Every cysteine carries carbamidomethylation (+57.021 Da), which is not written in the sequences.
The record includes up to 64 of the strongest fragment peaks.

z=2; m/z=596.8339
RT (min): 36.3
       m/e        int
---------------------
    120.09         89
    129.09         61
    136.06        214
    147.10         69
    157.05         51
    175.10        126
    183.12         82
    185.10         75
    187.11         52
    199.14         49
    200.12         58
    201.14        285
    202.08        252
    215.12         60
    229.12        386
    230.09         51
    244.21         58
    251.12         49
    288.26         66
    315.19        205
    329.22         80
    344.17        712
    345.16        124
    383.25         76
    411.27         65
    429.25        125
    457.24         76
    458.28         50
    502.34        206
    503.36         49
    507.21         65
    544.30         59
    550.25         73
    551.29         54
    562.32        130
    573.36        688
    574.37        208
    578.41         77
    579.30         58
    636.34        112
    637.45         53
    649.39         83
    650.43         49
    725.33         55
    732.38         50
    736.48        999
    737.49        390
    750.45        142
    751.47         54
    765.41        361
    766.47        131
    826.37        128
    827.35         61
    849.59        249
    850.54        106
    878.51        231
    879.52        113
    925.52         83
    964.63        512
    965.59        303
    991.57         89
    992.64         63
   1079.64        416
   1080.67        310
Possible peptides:
#1 IDDLYATILR, probability 99%
Mods: none
Molecular formula: C54H89N13O17
Protein match: Oligoendopeptidase, pepF/M3 family (Nmar_1177, A9A5R8)
Position in protein: 443-452
Precursor neutral mass: 1191.653 Da
Labelled peaks: 136.06 = imm. Y | 157.05 = y1-H2O | 175.10 = y1 | 201.14 = a2 | 229.12 = b2 | 288.26 = y2 | 344.17 = b3 | 383.25 = y3-H2O | 429.25 = a4 | 457.24 = b4 | 502.34 = y4 | 503.36 = y4 iso1 | 573.36 = y5 | 574.37 = y5 iso1 | 736.48 = y6 | 737.49 = y6 iso1 | 849.59 = y7 | 850.54 = y7 iso1 | 964.63 = y8 | 965.59 = y8 iso1 | 1079.64 = y9 | 1080.67 = y9 iso1

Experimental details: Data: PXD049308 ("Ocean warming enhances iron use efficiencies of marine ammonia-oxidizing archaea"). Organism(s): Nitrosopumilus maritimus SCM1. Sample details: strain: SCM1; material: whole cells; medium: trace metal clean medium with 1 mM ammonia. Digestion was done with trypsin. Mass spectrometer used: Orbitrap Fusion. Fragment m/z values are accurate only to about 0.5.